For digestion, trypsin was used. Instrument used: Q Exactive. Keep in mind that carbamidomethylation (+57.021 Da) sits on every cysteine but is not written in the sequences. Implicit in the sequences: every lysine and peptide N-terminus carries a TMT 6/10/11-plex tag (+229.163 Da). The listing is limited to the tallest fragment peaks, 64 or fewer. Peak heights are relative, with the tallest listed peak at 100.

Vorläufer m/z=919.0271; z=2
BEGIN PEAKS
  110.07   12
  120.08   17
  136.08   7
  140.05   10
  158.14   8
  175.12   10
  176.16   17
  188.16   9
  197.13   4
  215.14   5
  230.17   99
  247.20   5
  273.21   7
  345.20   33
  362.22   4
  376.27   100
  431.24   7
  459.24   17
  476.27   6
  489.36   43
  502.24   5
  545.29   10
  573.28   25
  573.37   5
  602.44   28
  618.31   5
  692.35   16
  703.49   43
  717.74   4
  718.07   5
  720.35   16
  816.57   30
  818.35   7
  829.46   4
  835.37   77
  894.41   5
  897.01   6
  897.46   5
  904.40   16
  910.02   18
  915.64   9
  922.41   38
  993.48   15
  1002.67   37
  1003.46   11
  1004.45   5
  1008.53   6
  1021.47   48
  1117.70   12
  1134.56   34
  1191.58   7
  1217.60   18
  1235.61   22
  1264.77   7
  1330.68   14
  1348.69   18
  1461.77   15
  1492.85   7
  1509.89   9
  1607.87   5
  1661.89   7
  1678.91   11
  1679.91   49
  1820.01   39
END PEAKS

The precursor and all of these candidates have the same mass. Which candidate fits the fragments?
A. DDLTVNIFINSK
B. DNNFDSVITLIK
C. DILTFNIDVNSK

B fits best.

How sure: high, 99%
Fragment ions:
120.08,immonium F
197.13,IT-H2O internal
215.14,IT internal
230.17,cleaved tag
345.20,b1
376.27,y1
431.24,a2
459.24,b2
489.36,y2
545.29,a3
573.28,b3
602.44,y3
692.35,a4
703.49,y4
720.35,b4
816.57,y5
818.35,b5-NH3
835.37,b5
894.41,a6
904.40,b6-H2O
910.02,prec-H2O++
915.64,y6
922.41,b6
993.48,a7
1002.67,y7
1003.46,b7-H2O
1004.45,b7-NH3
1021.47,b7
1117.70,y8
1134.56,b8
1217.60,b9-H2O
1235.61,b9
1264.77,y9
1330.68,b10-H2O
1348.69,b10
1461.77,b11
1492.85,y11